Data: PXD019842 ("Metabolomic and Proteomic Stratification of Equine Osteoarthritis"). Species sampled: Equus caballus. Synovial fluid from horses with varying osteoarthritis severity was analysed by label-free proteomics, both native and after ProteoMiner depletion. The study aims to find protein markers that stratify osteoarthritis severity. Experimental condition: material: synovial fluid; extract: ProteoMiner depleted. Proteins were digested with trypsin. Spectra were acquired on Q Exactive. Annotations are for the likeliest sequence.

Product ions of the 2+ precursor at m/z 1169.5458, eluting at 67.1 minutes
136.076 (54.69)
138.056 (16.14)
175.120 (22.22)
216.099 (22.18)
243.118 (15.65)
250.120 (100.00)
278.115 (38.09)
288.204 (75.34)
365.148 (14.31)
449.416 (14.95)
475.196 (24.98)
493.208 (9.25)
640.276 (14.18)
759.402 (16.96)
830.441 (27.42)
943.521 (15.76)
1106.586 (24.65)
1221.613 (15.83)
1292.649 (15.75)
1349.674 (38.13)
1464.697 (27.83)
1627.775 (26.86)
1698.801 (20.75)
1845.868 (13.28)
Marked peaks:
mz,ion
175.120,y1 +R
288.204,y2 +L
759.402,y6
830.441,y7 +A
943.521,y8 +I
1106.586,y9 +Y
1221.613,y10 +D
1292.649,y11 +A
1349.674,y12 +G
1464.697,y13 +D
1627.775,y14 +Y
1698.801,y15 +A
1845.868,y16 +F
278.115,b2 +(cam)-GY
365.148,b3 +S
493.208,b4 +Q
640.276,b5 +F
475.196,b4-H2O
250.120,a2
216.099,internal SQ
136.076,Imm-Y
Possible identities:
1) (cam)-GYSQFAYDGADYIALNEDLR	70%
Measured neutral mass: 2337.077 Da